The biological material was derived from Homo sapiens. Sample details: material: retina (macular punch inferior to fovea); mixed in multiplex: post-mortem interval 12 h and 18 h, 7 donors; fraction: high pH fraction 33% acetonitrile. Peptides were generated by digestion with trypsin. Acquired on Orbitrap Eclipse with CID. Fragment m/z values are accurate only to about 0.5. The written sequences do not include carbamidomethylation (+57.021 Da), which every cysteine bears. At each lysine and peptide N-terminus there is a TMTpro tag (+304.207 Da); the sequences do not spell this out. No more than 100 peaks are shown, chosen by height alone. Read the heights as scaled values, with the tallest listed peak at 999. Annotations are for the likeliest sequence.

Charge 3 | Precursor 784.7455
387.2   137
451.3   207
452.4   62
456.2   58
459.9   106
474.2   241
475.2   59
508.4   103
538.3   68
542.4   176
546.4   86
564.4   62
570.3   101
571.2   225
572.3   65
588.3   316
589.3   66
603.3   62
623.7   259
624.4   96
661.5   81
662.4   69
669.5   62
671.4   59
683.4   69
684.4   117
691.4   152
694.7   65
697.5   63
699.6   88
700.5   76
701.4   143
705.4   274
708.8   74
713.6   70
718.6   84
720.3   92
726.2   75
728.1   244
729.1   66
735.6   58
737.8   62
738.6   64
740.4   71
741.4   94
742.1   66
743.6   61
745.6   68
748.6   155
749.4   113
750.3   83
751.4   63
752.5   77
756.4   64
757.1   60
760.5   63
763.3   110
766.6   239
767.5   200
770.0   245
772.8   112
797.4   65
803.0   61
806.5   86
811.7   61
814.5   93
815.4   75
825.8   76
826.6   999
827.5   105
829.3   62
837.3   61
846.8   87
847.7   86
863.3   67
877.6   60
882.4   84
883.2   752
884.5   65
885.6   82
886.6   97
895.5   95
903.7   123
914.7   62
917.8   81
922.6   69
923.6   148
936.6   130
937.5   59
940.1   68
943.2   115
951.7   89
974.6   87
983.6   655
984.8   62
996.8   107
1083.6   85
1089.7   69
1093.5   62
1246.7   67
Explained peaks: 826.6 b11 2+; 883.2 b12 2+; 983.6 b14 2+; 588.3 y5; 705.4 b9 2+; 770.0 b10 2+; 474.2 y4; 571.2 y5-NH3; 701.4 y6; 387.2 y3; 936.6 b6; 684.4 y6-NH3; 570.3 y5-H2O; 814.5 y7; 974.6 b14-H2O 2+; 1083.6 b7; 708.8 y11 2+; 683.4 y6-H2O; 940.1 b13 2+; 1246.7 b8; 589.3 y5 13C; 797.4 y7-NH3; 572.3 y5-NH3 13C; 603.3 b3; 937.5 b6 13C; 475.2 y4 13C; 456.2 y4-H2O
ID: ALNFSVFYYEILNSPDR (99%)
PTMs: only the fixed ones | Chemical formula: C104[13C]7H163N23[15N]2O31 | Theoretical neutral mass: 2351.2122 Da | Precursor mass error: +1.0 ppm | Explained intensity: 44% | Bond coverage: 10 of 16 | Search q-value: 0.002 | Protein: 14-3-3 protein epsilon (YWHAE, P62258) | Species: Homo sapiens | Neutral mass: 2351.215 Da